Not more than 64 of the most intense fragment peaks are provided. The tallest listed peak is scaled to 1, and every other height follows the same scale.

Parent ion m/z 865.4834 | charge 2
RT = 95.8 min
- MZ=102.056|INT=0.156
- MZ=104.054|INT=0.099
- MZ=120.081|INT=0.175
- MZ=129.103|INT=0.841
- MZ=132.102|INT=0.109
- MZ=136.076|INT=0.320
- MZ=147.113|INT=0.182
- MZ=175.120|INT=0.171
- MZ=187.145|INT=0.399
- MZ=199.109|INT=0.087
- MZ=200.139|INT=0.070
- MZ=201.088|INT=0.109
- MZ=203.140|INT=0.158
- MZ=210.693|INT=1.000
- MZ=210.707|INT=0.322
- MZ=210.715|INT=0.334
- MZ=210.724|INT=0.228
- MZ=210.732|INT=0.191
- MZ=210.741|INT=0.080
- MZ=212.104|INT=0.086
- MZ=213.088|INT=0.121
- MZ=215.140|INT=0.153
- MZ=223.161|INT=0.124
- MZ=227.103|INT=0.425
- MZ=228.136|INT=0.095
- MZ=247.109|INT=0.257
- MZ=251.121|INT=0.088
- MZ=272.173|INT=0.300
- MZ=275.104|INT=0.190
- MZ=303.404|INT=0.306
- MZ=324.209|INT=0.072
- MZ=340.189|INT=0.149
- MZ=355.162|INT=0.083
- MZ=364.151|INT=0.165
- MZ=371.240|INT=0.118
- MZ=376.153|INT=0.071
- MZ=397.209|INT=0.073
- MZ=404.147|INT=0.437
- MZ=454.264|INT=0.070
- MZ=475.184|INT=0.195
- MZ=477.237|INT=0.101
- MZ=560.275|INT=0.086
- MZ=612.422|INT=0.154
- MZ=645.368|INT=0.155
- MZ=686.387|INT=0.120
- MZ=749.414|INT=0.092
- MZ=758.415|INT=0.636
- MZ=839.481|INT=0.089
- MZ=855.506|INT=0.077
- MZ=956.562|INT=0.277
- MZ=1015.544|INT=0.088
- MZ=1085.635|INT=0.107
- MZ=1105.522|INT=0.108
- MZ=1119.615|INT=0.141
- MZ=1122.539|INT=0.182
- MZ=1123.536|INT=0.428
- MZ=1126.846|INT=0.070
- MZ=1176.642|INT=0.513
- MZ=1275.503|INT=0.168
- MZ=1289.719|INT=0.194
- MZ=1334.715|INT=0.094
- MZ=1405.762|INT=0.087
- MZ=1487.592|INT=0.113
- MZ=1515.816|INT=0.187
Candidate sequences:
1) TLPELGYTQDKIVPR, secure
Mods: none
Calculated monoisotopic mass: 1728.9410 Da
Precursor mass error: +6.5 ppm
Intensity explained: 34%
Backbone bonds with an ion: 10 of 14
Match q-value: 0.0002
From protein: Pyruvate carboxylase (Pcb, Q0E9E2)
Taxon: Drosophila melanogaster
Precursor neutral mass: 1728.952 Da
Peptide ends: one end was not made by the enzyme
Stretches of unproven order: T1-L2, P3-E4, Q9-D10, K11-I12
Assigned peaks:
- imm E, 102.056
- imm Y, 136.076
- y(1), 175.120
- a(2), 187.145
- b(2), 215.140
- y(2), 272.173
- internal-LPE, 340.189
- y(3), 371.240
- internal-PELG, 397.209
- internal-PELGY, 560.275
- y(5), 612.422
- y(11)++, 645.368
- y(13)-H2O++, 749.414
- y(13)++, 758.415
- y(7), 855.506
- y(8), 956.562
- y(9), 1119.615
- y(10), 1176.642
- y(11), 1289.719
- y(13), 1515.816

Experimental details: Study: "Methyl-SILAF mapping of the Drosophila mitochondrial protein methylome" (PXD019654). Biological source: Drosophila melanogaster. The peptides result from digestion with trypsin. Fragmentation: HCD.